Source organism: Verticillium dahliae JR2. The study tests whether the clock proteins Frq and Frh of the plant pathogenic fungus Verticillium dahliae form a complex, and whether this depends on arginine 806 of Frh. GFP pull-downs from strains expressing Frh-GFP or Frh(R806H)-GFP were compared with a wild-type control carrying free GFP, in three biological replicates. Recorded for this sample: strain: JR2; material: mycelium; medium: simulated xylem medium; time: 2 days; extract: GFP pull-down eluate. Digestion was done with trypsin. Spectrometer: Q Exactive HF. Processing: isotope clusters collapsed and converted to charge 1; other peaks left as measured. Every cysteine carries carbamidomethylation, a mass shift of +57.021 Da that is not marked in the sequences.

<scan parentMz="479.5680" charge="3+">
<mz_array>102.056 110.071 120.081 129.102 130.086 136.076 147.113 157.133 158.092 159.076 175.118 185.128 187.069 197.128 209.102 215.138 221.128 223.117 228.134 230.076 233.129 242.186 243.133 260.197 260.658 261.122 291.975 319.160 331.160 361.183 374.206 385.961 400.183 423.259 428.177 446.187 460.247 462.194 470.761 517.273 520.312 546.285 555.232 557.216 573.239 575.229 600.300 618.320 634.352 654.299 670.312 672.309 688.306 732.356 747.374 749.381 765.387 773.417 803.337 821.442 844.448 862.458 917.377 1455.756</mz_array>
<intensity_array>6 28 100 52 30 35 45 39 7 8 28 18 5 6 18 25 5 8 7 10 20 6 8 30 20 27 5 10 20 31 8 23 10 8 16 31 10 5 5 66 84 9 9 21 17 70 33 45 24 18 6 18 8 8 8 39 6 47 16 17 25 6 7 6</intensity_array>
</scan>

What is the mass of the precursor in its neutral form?
1435.682 Da, obtained as 3 × (m/z − 1.00728).

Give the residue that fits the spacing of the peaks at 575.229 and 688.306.
Gap 113.077: leucine or isoleucine (L/I), residue mass 113.084.

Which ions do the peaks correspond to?
m/z 147.113: y1 +K
m/z 260.197: y2 +L
m/z 423.259: y3 +Y
m/z 520.312: y4 +P
m/z 260.658: y4++
m/z 634.352: y5 +N
m/z 749.381: y6 +D
m/z 862.458: y7 +L
m/z 331.160: b3 +KSD
m/z 446.187: b4 +D
m/z 575.229: b5 +E
m/z 688.306: b6 +L
m/z 803.337: b7 +D
m/z 917.377: b8 +N
m/z 129.102: y1-H2O
m/z 130.086: y1-NH3
m/z 242.186: y2-H2O
m/z 732.356: y6-NH3
m/z 844.448: y7-H2O
m/z 428.177: b4-H2O
m/z 557.216: b5-H2O
m/z 374.206: int. PYL
m/z 102.056: Imm-E
m/z 136.076: Imm-Y

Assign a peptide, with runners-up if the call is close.
KSDDELDNPYLK
Est. probability: 99%

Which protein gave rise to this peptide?
DUF6699 domain-containing protein (BJF96_g31, A0A2J8EHD7), residues 120 to 131.

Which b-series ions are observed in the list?
b3, b4, b5, b6, b7 and b8.

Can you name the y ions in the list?
y1, y2, y3, y4, y5, y6 and y7.